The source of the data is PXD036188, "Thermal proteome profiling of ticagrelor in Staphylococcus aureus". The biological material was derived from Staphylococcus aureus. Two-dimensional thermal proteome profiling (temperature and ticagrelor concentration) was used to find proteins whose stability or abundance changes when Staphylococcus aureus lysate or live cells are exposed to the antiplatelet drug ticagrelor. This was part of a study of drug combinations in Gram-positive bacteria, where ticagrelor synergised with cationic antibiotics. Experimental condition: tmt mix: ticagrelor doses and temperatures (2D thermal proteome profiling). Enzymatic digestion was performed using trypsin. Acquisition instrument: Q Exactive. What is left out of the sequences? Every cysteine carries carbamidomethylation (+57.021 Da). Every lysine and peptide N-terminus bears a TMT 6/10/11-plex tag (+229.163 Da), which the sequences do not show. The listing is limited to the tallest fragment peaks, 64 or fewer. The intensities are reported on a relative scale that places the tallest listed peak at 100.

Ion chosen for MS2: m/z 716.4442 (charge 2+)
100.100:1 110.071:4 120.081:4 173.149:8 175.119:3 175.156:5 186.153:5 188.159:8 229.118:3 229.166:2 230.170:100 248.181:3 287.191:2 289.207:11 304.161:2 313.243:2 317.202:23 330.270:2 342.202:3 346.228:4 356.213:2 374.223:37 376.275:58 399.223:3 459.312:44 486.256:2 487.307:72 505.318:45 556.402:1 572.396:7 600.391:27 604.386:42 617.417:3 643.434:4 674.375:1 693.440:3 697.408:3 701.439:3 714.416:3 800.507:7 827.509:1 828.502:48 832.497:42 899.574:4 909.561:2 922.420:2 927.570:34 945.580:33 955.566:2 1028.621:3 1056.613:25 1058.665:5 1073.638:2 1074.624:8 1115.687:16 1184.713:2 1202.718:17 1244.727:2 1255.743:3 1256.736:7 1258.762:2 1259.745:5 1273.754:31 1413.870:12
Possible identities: {"SGIIDIVEK": 0.99}
Molecular formula: C59[13C]8H116N12[15N]2O19
Monoisotopic mass: 1430.8750 Da
Mass error: -0.8 ppm
Matched intensity: 81%
Bonds covered: 7 of 8
Measured neutral mass: 1430.874 Da
Explained peaks:
y1 376.275
y2 505.318
y3 604.386
y5 832.497
y6 945.580
y7 1058.665
y8 1115.687
b1 317.202
b2 374.223
b3 487.307
b4 600.391
b6 828.502
b7 927.570
b8 1056.613
b2-H2O 356.213
b5-H2O 697.408
b7-H2O 909.561
a1 289.207
a2 346.228
a3 459.312
a4 572.396
a6 800.507
a7 899.574
a8 1028.621
int ID 229.118
int IID 342.202
int GIID 399.223
cleaved tag 230.170